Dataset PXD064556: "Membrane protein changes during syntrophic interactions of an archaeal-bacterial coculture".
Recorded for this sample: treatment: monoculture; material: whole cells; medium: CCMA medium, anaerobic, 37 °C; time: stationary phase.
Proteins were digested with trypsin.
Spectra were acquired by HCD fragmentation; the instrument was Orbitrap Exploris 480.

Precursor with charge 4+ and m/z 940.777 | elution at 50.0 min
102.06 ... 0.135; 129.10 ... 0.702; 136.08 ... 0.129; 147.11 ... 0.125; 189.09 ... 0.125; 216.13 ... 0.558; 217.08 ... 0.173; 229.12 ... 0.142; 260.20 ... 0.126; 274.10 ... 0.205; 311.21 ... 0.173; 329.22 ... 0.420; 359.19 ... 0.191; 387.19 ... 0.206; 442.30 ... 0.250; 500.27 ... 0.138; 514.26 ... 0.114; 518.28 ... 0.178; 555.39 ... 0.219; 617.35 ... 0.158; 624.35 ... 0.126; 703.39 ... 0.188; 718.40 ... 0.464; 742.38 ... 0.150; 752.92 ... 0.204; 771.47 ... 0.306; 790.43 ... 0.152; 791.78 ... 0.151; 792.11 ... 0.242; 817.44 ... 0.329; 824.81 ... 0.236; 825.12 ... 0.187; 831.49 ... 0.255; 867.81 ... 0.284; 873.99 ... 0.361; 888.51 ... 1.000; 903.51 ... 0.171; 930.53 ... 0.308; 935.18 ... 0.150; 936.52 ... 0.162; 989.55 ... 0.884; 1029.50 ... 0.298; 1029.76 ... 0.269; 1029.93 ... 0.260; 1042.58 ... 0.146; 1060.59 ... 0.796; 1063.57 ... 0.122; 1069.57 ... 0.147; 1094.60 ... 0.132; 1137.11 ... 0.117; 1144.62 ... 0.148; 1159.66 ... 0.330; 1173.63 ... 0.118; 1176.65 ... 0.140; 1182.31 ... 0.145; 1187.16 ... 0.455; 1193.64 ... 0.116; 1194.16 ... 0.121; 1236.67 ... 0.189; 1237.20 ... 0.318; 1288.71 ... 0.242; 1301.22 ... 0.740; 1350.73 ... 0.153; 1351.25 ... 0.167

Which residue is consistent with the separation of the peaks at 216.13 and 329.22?
The step is 113.09; leucine or isoleucine (L/I) has residue mass 113.08 and matches it.

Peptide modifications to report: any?
None to report.

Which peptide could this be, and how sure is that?
SKILITDPLHESAVEILKQAGEVEVATGLTVEELK
P(correct): 99%

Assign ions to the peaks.
147.11 y1 +K
260.20 y2 +L
518.28 y4 +EE
617.35 y5 +V
718.40 y6 +T
831.49 y7 +L
888.51 y8 +G
989.55 y9 +T
1060.59 y10 +A
1159.66 y11 +V
1288.71 y12 +E
1144.62 y32 3+
1182.31 y33 3+ +I
216.13 b2 +SK
329.22 b3 +I
442.30 b4 +L
555.39 b5 +I
771.47 b7 +TD
624.35 b11 2+
703.39 b13 2+ +SA
752.92 b14 2+ +V
817.44 b15 2+ +E
873.99 b16 2+ +I
930.53 b17 2+ +L
1187.16 b22 2+
791.78 b22 3+
824.81 b23 3+ +V
1301.22 b24 2+ +E
867.81 b24 3+
1350.73 b25 2+ +V
129.10 y1-H2O
500.27 y4-H2O
1042.58 y10-H2O
311.21 b3-H2O
936.52 precursor-NH3 4+
189.09 int TD-CO
217.08 int TD
229.12 int VE
387.19 int ESAV
102.06 immonium E
792.11 b22 3+ isotope

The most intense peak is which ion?
mz=888.51; ion=y8; description=the last 8 residues (GLTVEELK), charge 1+

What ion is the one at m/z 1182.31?
It is y33 3+ at m/z 1182.31: the last 33 residues (ILITDPLHESAVEILKQAGEVEVATGLTVEELK), charge 3+.

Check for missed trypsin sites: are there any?
2, after K2 and K18.